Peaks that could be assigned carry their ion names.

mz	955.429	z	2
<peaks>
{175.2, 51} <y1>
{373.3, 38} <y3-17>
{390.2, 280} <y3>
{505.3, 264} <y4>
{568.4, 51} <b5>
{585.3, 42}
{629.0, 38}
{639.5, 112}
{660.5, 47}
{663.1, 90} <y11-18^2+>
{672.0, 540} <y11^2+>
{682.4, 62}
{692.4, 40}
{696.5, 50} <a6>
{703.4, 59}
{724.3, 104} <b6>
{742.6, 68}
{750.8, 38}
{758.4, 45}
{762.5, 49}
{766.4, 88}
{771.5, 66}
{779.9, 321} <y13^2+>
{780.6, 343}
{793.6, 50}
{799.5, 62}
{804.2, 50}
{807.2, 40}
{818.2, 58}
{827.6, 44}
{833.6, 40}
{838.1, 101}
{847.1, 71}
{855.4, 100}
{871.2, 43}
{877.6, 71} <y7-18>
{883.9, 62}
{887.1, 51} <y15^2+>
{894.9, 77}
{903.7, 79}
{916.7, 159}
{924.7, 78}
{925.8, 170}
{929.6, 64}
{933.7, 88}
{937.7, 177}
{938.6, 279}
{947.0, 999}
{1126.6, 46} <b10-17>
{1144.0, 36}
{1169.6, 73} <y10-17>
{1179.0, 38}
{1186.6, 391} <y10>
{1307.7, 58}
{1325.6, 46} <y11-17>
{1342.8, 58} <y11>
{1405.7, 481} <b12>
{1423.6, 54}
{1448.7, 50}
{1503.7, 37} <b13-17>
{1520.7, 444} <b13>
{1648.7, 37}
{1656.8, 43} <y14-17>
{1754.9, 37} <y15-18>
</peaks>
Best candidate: HVDTDRPHGQFDDNTR
Reliability: high, 99%
Modified residues: none; Molecular formula: C78H116N28O29; Intensity explained: 46%; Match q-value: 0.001; Measured neutral mass: 1908.843 Da; Order not fixed by the main ion series: V2-D3, T4-D5, P7-D12, N14-T15

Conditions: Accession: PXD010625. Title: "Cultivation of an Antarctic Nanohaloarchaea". Sample conditions: run type: fraction series; organism: Candidatus Nanohaloarchaeum antarcticus with Halorubrum lacusprofundi (enrichment co-culture); material: cells (whole cell protein extract); extract: SDS-PAGE gel slice, in-gel trypsin digest; fraction: gel slice below 52 kDa. Digestion: trypsin. Tandem mass spectra were obtained on Orbitrap Fusion Lumos. The fragment scans are low resolution (about ±0.5 m/z).